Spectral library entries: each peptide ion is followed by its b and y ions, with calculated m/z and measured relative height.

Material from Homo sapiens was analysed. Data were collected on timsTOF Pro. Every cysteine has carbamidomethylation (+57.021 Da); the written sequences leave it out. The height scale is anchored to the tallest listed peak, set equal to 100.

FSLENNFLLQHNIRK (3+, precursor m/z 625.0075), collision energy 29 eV
```text
334.204 52 y5^2
416.298 64 y3
454.775 73 y7^2
477.234 57 b4
511.317 69 y8^2
530.341 27 y4
584.851 29 y9^2
641.873 76 y10^2
698.894 35 y11^2
763.415 68 y12^2
795.458 45 y6
819.957 47 y13^2
863.473 66 y14^2
863.955 44 b14^2
908.542 42 y7
1021.627 9 y8
1168.695 100 y9
1282.738 23 y10
```

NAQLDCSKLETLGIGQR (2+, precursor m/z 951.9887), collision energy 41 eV
```text
360.199 96 y3
473.283 100 y4
1159.541 17 b10
1361.721 59 y12
1476.748 81 y13
1543.778 39 b14
```

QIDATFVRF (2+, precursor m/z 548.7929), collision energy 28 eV
```text
421.256 100 y3
568.324 60 y4
669.372 90 y5
740.409 81 y6
855.436 85 y7
```

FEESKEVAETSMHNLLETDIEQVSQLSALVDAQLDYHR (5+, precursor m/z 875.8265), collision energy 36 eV
```text
277.118 21 b2
312.178 51 y2
416.209 100 y6^2
475.241 37 y3
558.775 68 y9^2
575.767 51 b10^2
590.268 35 y4
621.288 18 b5
650.836 40 y11^2
694.352 77 y12^2
750.330 60 b6
750.894 47 y13^2
814.923 58 y14^2
831.411 37 y6
858.439 50 y15^2
866.896 18 b15^2
902.448 11 y7
907.973 39 y16^2
923.438 76 b16^2
972.003 45 y17^2
987.959 57 b17^2
1017.475 55 y8
1036.524 44 y18^2
1038.483 18 b18^2
1049.479 18 b9
1093.066 20 y19^2
1095.997 56 b19^2
1116.543 10 y9
1152.539 31 b20^2
1201.103 49 y21^2
1217.060 23 b21^2
1229.627 53 y10
1281.089 39 b22^2
1300.664 28 y11
1387.696 39 y12
1438.169 51 b25^2
1500.781 46 y13
1505.658 44 b13
```

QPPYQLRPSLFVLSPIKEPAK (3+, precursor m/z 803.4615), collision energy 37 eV
```text
315.203 100 y3
391.742 62 y7^2
435.258 33 y8^2
491.800 36 y9^2
541.334 57 y10^2
572.340 16 y5
685.424 38 y6
713.896 7 b12^2
782.477 22 y7
862.480 19 b15^2
869.509 16 y8
962.075 25 y17^2
982.593 40 y9
1081.662 28 y10
1092.133 30 y19^2
1131.636 59 b20^2
```